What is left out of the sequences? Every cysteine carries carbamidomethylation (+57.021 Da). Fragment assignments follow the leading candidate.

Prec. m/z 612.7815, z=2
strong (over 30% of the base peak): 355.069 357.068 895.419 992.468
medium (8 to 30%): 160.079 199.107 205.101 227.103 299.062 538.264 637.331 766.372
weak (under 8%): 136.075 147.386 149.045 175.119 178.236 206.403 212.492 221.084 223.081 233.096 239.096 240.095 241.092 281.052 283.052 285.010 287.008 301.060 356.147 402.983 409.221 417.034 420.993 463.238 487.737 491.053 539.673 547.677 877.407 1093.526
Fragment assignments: {"175.12": "y1 +R", "409.22": "y3 +AY", "538.26": "y4 +E", "637.33": "y5 +V", "766.37": "y6 +E", "895.42": "y7 +E", "992.47": "y8 +P", "1093.53": "y9 +T", "233.10": "b2 +MT", "877.41": "y7-H2O", "487.74": "y8-H2O^2", "205.10": "a2", "199.11": "TP internal", "227.10": "PE internal", "356.15": "PEE internal", "136.08": "imm(Y)"}
Leading candidate: MTPEEVEAYR (confidence 0.99)
Modifications: none
Intensity explained: 54%
Backbone bonds with an ion: 8 of 9
Precursor neutral mass: 1223.548 Da
Residues whose order the peaks leave open: A8-Y9

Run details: Species listed for the study: Spodoptera frugiperda and Trichoplusia ni. Recorded for this sample: strain: High Five; material: cells; extract: tryptic peptides, high pH reversed-phase prefractionated; method: MaxQuant Andromeda peak list, HCD FTMS. The peptides result from digestion with trypsin. Fragment m/z values are singly charged equivalents where a charge could be assigned, and as recorded otherwise.